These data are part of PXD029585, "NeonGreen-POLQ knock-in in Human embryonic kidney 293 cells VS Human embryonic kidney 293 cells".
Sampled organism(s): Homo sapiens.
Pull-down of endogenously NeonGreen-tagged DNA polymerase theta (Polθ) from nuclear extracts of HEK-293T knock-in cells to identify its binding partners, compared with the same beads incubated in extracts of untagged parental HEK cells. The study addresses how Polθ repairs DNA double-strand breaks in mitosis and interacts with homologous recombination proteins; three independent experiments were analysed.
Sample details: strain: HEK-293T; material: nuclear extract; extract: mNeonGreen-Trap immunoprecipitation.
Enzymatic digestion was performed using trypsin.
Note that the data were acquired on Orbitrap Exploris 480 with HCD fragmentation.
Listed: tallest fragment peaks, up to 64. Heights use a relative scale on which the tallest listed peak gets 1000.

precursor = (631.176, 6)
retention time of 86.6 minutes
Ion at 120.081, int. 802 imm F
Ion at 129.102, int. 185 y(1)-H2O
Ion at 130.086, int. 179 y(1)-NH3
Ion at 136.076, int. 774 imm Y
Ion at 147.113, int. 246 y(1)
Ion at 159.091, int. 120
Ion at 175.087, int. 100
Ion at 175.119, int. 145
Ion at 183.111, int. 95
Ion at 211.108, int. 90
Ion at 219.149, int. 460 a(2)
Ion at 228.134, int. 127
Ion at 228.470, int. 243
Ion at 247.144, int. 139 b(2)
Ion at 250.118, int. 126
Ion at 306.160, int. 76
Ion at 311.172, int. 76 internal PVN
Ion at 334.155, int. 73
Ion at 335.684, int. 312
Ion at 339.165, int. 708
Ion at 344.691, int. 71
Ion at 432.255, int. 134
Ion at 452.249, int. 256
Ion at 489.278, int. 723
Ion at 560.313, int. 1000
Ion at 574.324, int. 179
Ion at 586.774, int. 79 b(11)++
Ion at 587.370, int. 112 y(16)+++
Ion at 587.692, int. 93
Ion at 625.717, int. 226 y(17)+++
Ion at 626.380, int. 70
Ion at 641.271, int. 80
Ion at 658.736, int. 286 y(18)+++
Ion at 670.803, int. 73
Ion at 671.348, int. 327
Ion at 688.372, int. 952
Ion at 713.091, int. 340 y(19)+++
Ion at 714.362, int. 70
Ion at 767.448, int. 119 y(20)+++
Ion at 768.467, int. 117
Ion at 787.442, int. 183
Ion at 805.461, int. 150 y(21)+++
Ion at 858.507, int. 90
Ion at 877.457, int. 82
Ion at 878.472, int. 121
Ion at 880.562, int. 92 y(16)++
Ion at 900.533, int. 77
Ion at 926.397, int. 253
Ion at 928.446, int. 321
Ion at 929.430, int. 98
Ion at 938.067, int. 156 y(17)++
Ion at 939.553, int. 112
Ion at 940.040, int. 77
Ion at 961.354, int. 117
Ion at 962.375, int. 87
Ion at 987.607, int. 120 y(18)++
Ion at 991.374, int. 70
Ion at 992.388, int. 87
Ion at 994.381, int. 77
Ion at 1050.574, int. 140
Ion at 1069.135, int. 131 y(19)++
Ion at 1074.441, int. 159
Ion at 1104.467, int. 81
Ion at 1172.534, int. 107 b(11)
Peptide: FVDGLMIHSGDPVNYYVDTAVRHVLLRQGVLGIK
Confidence: 0.90
Modified residues: none
Explained intensity: 36%
Bonds covered: 9 of 33
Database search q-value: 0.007
From protein: Small ribosomal subunit protein uS3 (RPS3, P23396)
Protein positions: 152-185
Organism: Homo sapiens